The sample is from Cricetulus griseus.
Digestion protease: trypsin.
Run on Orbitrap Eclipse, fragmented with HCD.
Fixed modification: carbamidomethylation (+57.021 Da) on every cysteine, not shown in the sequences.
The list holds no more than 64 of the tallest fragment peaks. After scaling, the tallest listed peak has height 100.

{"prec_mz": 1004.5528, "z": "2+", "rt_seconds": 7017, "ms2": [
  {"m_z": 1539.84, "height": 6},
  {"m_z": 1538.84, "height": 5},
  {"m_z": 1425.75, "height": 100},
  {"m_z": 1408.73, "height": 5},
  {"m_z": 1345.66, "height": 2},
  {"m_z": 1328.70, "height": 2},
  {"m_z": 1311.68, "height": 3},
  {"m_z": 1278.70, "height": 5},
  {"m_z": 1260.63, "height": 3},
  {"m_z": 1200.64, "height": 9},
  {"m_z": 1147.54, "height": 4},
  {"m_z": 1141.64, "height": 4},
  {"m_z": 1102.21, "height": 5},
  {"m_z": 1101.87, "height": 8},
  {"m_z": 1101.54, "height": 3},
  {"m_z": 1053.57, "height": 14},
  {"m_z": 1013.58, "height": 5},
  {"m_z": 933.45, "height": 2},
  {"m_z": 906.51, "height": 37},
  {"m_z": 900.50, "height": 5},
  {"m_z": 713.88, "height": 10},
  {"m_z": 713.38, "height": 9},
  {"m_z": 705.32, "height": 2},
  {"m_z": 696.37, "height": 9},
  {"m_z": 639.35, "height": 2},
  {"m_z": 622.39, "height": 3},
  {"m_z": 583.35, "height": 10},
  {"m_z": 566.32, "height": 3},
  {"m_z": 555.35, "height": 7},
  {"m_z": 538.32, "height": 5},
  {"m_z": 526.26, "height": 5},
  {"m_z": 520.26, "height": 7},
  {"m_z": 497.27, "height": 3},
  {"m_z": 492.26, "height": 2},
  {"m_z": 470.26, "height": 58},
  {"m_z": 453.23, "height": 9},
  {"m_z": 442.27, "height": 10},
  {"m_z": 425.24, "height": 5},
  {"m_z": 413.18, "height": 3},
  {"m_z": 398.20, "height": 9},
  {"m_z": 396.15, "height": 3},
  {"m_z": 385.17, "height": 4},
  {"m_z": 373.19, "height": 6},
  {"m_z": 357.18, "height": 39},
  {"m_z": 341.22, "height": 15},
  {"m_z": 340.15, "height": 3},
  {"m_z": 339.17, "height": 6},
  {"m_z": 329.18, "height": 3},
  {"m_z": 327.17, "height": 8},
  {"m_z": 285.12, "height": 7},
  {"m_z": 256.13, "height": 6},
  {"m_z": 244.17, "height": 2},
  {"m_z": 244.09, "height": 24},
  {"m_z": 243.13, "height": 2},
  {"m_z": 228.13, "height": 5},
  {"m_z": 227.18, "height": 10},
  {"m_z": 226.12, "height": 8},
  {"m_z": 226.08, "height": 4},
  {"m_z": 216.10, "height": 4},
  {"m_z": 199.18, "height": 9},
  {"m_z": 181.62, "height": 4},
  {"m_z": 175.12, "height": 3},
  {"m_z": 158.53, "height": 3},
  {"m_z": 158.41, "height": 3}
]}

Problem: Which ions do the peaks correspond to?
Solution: 285.12 = y2, 413.18 = y3, 526.26 = y4, 639.35 = y5, 696.37 = y6, 906.51 = y8, 1053.57 = y9, 1200.64 = y10, 1328.70 = y11, 1425.75 = y12, 713.38 = y12^2, 1538.84 = y13, 227.18 = b2, 341.22 = b3, 470.26 = b4, 583.35 = b5, 396.15 = y3-NH3, 1311.68 = y11-NH3, 1408.73 = y12-NH3, 453.23 = b4-NH3, 566.32 = b5-NH3, 199.18 = a2, 442.27 = a4, 555.35 = a5, 216.10 = internal NE-CO, 226.08 = internal NE-H2O, 226.12 = internal PQ, 228.13 = internal IN, 243.13 = internal EL, 244.09 = internal NE, 339.17 = internal INE-H2O, 357.18 = internal INE, 373.19 = internal PQF, 520.26 = internal PQFF, 622.39 = internal PLGLIQ, 713.88 = y12^2 isotope, 1539.84 = y13 isotope

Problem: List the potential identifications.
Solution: {"IINELPQFFPLGLIQHE": 0.99}

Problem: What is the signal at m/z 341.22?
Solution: m/z 341.22, ion b3, the first 3 residues (IIN), charge 1+.

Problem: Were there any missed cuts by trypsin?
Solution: None were missed.

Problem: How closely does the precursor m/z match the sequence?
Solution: Using the theoretical m/z of 1004.5488, one obtains an error of +4.0 ppm.